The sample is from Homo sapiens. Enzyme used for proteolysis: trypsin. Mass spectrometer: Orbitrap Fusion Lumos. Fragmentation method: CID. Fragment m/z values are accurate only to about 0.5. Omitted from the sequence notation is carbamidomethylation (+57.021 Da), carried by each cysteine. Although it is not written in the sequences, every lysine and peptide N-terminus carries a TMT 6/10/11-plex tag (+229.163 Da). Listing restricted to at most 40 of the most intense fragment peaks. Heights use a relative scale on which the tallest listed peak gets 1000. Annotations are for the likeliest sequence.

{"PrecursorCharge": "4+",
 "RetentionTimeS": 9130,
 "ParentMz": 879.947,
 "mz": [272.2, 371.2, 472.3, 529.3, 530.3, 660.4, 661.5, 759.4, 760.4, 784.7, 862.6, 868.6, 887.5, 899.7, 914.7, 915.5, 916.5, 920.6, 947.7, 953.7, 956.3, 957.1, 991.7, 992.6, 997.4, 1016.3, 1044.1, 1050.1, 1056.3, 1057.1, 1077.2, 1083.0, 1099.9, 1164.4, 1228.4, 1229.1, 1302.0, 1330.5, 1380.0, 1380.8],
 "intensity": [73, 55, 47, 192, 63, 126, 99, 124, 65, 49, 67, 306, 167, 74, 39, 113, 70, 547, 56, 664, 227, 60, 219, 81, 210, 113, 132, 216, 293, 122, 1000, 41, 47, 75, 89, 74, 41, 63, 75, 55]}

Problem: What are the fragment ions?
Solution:
y2	272.2
y3	371.2
y4	472.3
y5	529.3
y5 isotope	530.3
y6	660.4
y7	759.4
y7 isotope	760.4
b9 2+	784.7
y9	915.5
y9 isotope	916.5
b12 2+	956.3
b13 2+	991.7
b14 2+	1056.3
b15 2+	1099.9
b16 2+	1164.4
b17 2+	1228.4
b18 2+	1302.0
b19 2+	1330.5
b20 2+	1380.0

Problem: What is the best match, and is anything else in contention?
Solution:
1. MLSELKDEYDDLAESEQFGVVMGTVPR (99%)

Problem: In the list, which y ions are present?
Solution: y2, y3, y4, y5, y6, y7 and y9.

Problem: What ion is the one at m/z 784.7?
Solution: The ion b9 2+ accounts for m/z 784.7: the first 9 residues (MLSELKDEY), charge 2+.